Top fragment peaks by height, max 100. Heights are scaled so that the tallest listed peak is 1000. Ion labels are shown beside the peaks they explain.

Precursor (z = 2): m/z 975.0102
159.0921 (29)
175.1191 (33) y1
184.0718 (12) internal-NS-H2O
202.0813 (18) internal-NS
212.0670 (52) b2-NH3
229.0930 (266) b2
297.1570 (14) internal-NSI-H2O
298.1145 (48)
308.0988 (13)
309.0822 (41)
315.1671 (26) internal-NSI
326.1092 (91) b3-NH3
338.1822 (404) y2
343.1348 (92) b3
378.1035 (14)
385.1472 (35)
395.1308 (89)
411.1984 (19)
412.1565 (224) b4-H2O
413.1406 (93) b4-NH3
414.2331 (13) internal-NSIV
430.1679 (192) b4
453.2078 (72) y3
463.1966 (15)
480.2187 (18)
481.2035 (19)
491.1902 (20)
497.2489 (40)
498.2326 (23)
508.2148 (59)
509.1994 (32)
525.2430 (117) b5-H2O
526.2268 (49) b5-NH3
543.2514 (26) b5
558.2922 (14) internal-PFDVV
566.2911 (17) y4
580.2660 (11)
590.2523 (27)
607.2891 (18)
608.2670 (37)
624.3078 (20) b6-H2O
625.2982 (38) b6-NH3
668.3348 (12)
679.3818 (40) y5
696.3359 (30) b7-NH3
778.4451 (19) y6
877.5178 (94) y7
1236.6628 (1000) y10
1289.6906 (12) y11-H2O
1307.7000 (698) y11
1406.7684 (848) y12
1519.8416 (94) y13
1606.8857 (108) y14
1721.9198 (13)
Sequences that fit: {"NNNSIVAPFDVVLLDYR": 0.99}
Modifications: none | Molecular formula: C88H137N23O27 | Error: +0.2 ppm | Intensity explained: 88% | Bond coverage: 13 of 16 | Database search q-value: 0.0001 | Source protein: Putative signal transduction response regulator, receiver domain (NVIE_015260, A0A060HRE3) | Neutral mass: 1948.006 Da | Stretches of unproven order: P8-D10

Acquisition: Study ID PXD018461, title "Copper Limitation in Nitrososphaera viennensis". Taxonomy: Nitrososphaera viennensis EN76. Recorded for this sample: strain: EN76; material: cells; treatment: copper limitation (TETA chelator); time: 13 days; extract: TRIzol protein extract. The proteins had been digested by trypsin. The mass spectrometer was Q Exactive Plus. Fragment m/z values are singly charged equivalents where a charge could be assigned, and as recorded otherwise.